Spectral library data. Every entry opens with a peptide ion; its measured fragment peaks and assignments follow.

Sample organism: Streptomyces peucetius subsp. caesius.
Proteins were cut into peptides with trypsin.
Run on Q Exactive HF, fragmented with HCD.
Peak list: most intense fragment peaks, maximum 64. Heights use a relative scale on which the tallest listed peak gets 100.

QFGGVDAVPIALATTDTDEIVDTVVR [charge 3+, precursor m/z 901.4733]
211.145 <49> = internal PI; 217.082 <12> = internal TD; 231.113 <16>; 248.139 <16> = a2; 268.165 <10> = internal AVP; 274.188 <17> = y2;
276.134 <10> = b2; 282.181 <100> = internal PIA; 286.141 <10> = internal VDA; 301.506 <11>; 326.170 <10>; 329.146 <10> = internal GGVD;
367.270 <13>; 373.150 <21> = b4-17; 373.256 <11> = y3; 395.267 <22> = internal PIAL; 427.212 <11>; 431.237 <11>;
436.217 <27>; 444.225 <25>; 466.304 <19> = internal PIALA; 472.219 <19> = b5-17; 474.305 <64> = y4; 492.759 <12>;
519.273 <11>; 528.283 <18>; 549.337 <9>; 586.258 <10> = b6-18; 587.245 <28> = b6-17; 589.333 <49> = y5;
590.327 <12>; 594.295 <17>; 646.321 <11>; 657.300 <12> = b7-18; 658.285 <28> = b7-17; 675.308 <18> = b7;
688.399 <72> = y6; 726.371 <11>; 730.372 <13>; 744.392 <11>; 746.373 <9>; 756.368 <42> = b8-18;
757.359 <28> = b8-17; 774.377 <71> = b8; 801.485 <32> = y7; 804.437 <83>; 930.525 <39> = y8; 933.480 <36>;
984.501 <10> = b10; 1032.545 <26>; 1037.535 <12> = b11-18; 1045.549 <31> = y9; 1055.557 <21> = b11; 1056.543 <11>;
1146.603 <47> = y10; 1195.612 <17>; 1243.609 <11> = y11-18; 1261.630 <52> = y11; 1362.672 <36> = y12; 1445.702 <9> = y13-18;
1463.720 <52> = y13; 1516.747 <16> = y14-18; 1517.725 <10> = y14-17; 1534.770 <19> = y14
Match confidence: very strong

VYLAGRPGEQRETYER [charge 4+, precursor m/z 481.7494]
136.076 <100> = immonium Y; 136.088 <4>; 141.102 <3>; 143.118 <10>; 147.112 <8>; 157.134 <6> = internal LA-28;
158.092 <9> = y1-17; 169.098 <4>; 171.113 <3>; 173.092 <4>; 175.119 <47> = y1; 185.129 <4> = internal LA;
186.124 <3>; 193.097 <13>; 197.104 <4>; 199.144 <3>; 225.739 <4>; 226.119 <3>;
231.135 <4>; 233.128 <5>; 235.144 <32> = a2; 244.165 <10>; 249.160 <8>; 263.139 <8> = b2;
269.124 <3>; 274.187 <4>; 295.104 <5>; 304.164 <5> = y2; 313.114 <10>; 369.225 <6>;
374.215 <7>; 375.198 <13>; 382.214 <5>; 382.717 <6>; 421.184 <3>; 446.238 <10>;
454.733 <5>; 491.239 <19> = y7^2+; 516.923 <12> = y13^3+; 517.255 <17> = y13^3+ M+1; 518.239 <23>; 554.617 <40> = y14^3+;
562.812 <4>; 568.278 <7> = y4; 576.814 <4>; 584.352 <6>; 584.792 <6>; 598.790 <4>;
608.973 <21> = y15^3+; 632.802 <10> = y10^2+; 681.373 <5>; 691.349 <3>; 697.319 <4> = y5; 704.398 <10>;
730.376 <4>; 730.852 <6> = y12-17^2+; 731.347 <8> = y12-17^2+ M+1; 744.863 <3>; 745.365 <6>; 747.393 <4>;
766.368 <13> = y13-17^2+; 789.383 <4>; 822.906 <4> = y14-17^2+; 936.472 <4>
Match confidence: very strong

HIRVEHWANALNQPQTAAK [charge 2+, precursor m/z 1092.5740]
218.150 <11> = y2; 223.156 <9> = a2; 226.119 <21> = internal QP; 251.151 <8> = b2; 289.187 <12> = y3; 309.157 <14> = internal PQT-18;
327.167 <19> = internal PQT; 380.194 <8>; 390.234 <35> = y4; 398.211 <12>; 407.252 <10> = b3; 469.240 <9> = internal PQTAA;
572.295 <11> = b9^2+; 597.331 <11> = y6-18; 607.810 <12> = b10^2+; 615.347 <100> = y6; 635.364 <36> = b5; 664.353 <8> = b11^2+;
721.378 <13> = b12^2+; 726.379 <15> = y7-17; 729.890 <8>; 772.422 <21> = b6; 776.894 <8> = b13-17^2+; 785.405 <31> = b13^2+;
857.449 <16> = y8; 897.956 <13> = b15^2+; 930.503 <10> = a7; 931.492 <9>; 939.482 <10> = b16-18^2+; 939.981 <14> = b16-17^2+;
948.984 <10>; 958.499 <20> = b7; 967.496 <8> = y17^2+; 970.518 <13>; 975.004 <10> = b17-18^2+; 975.504 <16> = b17-18^2+ M+1;
984.006 <13> = b17^2+; 984.508 <20> = b17^2+ M+1; 1001.549 <8> = a8; 1019.523 <23> = b18^2+; 1028.527 <13>; 1029.538 <22> = b8;
1075.058 <9>; 1075.559 <18>; 1083.578 <17> = p-18^2+; 1084.062 <45> = p-17^2+; 1094.559 <8>; 1143.574 <11> = b9;
1155.613 <7> = y11; 1186.630 <10> = a10; 1214.621 <16> = b10; 1226.650 <12> = y12; 1286.670 <60>; 1299.700 <16> = a11;
1327.705 <32> = b11; 1412.734 <8> = y13; 1414.759 <23>; 1425.743 <7>; 1441.752 <35> = b12; 1527.848 <8>;
1541.814 <42> = a13; 1550.807 <7>; 1552.784 <12> = b13-17; 1569.805 <78> = b13
Match confidence: very strong

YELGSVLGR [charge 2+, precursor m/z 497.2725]
70.066 <24>; 72.081 <28> = immonium V; 74.061 <3>; 84.045 <6> = immonium E-18; 84.081 <9>; 86.097 <72> = immonium L/I;
91.055 <3>; 101.071 <3>; 102.055 <9> = immonium E; 110.072 <8>; 112.087 <4> = immonium R-17; 115.087 <3>;
116.071 <3>; 119.049 <3>; 120.081 <26>; 127.087 <3>; 129.102 <12>; 130.065 <3>;
130.086 <3>; 136.076 <100> = immonium Y; 141.102 <7>; 143.118 <6> = internal LG-28; 147.113 <6>; 155.082 <4>;
158.093 <5> = y1-17; 159.092 <9>; 169.097 <3>; 171.113 <7> = internal LG; 173.128 <3>; 175.119 <19> = y1;
185.164 <5>; 186.123 <11>; 199.181 <5>; 201.124 <3>; 202.086 <12>; 215.138 <3>;
224.506 <6>; 226.118 <4>; 232.141 <8> = y2; 233.165 <14>; 260.140 <3>; 261.159 <4>;
262.139 <3>; 265.118 <74> = a2; 270.108 <5>; 293.113 <44> = b2; 301.188 <3>; 328.196 <4> = y3-17;
343.713 <3>; 345.225 <8> = y3; 376.196 <3>; 404.213 <3>; 444.292 <5> = y4; 508.301 <4>;
531.326 <10> = y5; 543.324 <3>; 548.322 <4>; 570.332 <4> = y6-18; 588.347 <49> = y6; 618.305 <3>;
644.370 <4>; 701.431 <61> = y7; 732.401 <8>; 830.473 <6> = y8
Match confidence: very strong

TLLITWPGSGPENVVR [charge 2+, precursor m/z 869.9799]
120.081 <15>; 129.102 <16>; 130.087 <5>; 136.076 <13>; 143.118 <22>; 147.113 <7>;
158.094 <5> = y1-17; 159.091 <11> = immonium W; 169.098 <5>; 169.135 <8>; 171.113 <5>; 175.119 <30> = y1;
183.150 <7>; 187.144 <21> = a2; 197.129 <10> = b2-18; 199.182 <8> = internal LL-28; 200.104 <5>; 201.125 <5>;
211.146 <6>; 215.139 <43> = b2; 216.099 <9>; 217.135 <5>; 224.274 <11>; 225.125 <5>;
226.120 <9>; 227.103 <5> = internal PE; 227.176 <5> = internal LL; 245.130 <5>; 256.201 <12>; 272.127 <5>;
284.197 <22>; 286.142 <5>; 297.159 <5>; 298.178 <5>; 299.138 <5> = internal PGSG; 301.505 <6>;
310.214 <9> = b3-18; 328.223 <26> = b3; 411.260 <7>; 429.275 <5>; 431.269 <5>; 432.261 <5>;
466.254 <5>; 484.256 <7>; 487.304 <5> = y4; 506.267 <7> = y10^2+; 597.338 <6>; 710.432 <5>;
857.448 <6> = y8; 861.450 <7>; 914.478 <7> = y9; 919.155 <4>; 1011.522 <100> = y10; 1075.583 <5>;
1081.528 <5>; 1197.593 <16> = y11; 1198.614 <8>; 1248.670 <6>; 1250.649 <5>; 1298.651 <19> = y12;
1299.634 <12>; 1300.657 <5>; 1323.598 <5>; 1412.712 <5>
Match confidence: very strong